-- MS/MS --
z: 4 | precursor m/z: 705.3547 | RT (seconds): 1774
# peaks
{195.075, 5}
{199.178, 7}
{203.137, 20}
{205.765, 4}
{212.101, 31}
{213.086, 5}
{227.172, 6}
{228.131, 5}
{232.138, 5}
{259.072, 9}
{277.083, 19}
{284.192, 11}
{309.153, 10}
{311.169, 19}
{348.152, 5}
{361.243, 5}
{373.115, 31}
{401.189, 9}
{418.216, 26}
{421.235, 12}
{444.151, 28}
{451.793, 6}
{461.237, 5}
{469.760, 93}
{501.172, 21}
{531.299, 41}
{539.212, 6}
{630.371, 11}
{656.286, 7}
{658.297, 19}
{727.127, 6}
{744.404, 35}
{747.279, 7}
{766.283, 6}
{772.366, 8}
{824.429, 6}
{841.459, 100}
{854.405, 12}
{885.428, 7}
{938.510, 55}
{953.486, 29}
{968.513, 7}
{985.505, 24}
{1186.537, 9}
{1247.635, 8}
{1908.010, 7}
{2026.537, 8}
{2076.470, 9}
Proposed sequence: EM[+15.9949]NAGYTLISAAHAGYLTPPNVIWGR [0.90]
PTMs: oxidation on M2 | Elemental formula: C127H192N34O37S | Theoretical neutral mass: 2817.3908 Da | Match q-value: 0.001 | Measured neutral mass: 2817.390 Da | Residues the ladder does not order: E1-M2, N3-T18, G25-R26
Peak labels: 232.138 is y2, 418.216 is y3, 531.299 is y4, 630.371 is y5, 744.404 is y6, 841.459 is y7, 421.235 is y7²⁺, 938.510 is y8, 469.760 is y8²⁺, 277.083 is b2, 401.189 is y3-NH3, 824.429 is y7-NH3, 953.486 is y18-NH3²⁺, 213.086 is b2-CH4SO, 259.072 is b2-H2O, 373.115 is b3-H2O, 444.151 is b4-H2O, 501.172 is b5-H2O, 199.178 is int. LI-CO, 212.101 is int. PN, 227.172 is int. LI, 309.153 is int. PPN, 311.169 is int. PNV

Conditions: The peptides come from proteins digested with trypsin. Fragmentation used: HCD.